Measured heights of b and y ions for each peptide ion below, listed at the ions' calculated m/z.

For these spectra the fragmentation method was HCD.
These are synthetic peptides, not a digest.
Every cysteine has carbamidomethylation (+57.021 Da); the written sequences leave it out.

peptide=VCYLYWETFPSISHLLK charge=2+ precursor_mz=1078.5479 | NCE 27
	260.106,43 <b2>
	373.281,8 <y3>
	423.170,74 <b3>
	510.340,8 <y4>
	536.254,34 <b4>
	597.372,26 <y5>
	699.317,14 <b5>
	885.396,11 <b6>
	894.541,100 <y8>
	948.998,7 <y15(2+)>
	1014.439,12 <b7>
	1029.014,9 <y16(2+)>
	1041.609,39 <y9>
	1142.657,70 <y10>
	1271.699,69 <y11>
	1457.779,97 <y12>
	1620.842,67 <y13>
	1733.926,12 <y14>
	1896.990,15 <y15>

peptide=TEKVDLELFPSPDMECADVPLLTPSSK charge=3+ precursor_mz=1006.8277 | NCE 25
	147.113,3 <y1>
	234.145,2 <y2>
	418.230,67 <y4>
	421.753,15 <y8(2+)>
	458.261,3 <b4>
	464.753,2 <b8(2+)>
	519.277,29 <y5>
	573.288,5 <b5>
	632.361,8 <y6>
	644.334,3 <y12(2+)>
	686.372,8 <b6>
	745.445,4 <y7>
	815.415,11 <b7>
	842.498,100 <y8>
	880.416,12 <y16(2+)>
	923.932,4 <y17(2+)>
	928.499,27 <b8>
	941.567,10 <y9>
	972.458,29 <y18(2+)>
	1045.992,7 <y19(2+)>
	1056.594,15 <y10>
	1075.567,42 <b9>
	1127.631,16 <y11>
	1259.652,9 <b11>
	1287.661,12 <y12>
	1416.704,5 <y13>

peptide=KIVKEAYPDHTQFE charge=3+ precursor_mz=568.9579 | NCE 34
	148.060,100 <y1>
	242.186,9 <b2>
	295.129,57 <y2>
	335.218,4 <b6(2+)>
	341.255,17 <b3>
	416.750,6 <b7(2+)>
	437.190,4 <y7(2+)>
	469.350,9 <b4>
	522.790,4 <b9(2+)>
	591.319,26 <b10(2+)>
	598.392,4 <b5>
	641.843,23 <b11(2+)>
	661.294,7 <y5>
	669.429,12 <b6>
	705.872,21 <b12(2+)>
	732.344,3 <y12(2+)>
	776.321,2 <y6>
	779.407,6 <b13(2+)>
	832.493,12 <b7>
	873.374,34 <y7>
	1036.437,3 <y8>
	1044.572,5 <b9>
	1107.474,3 <y9>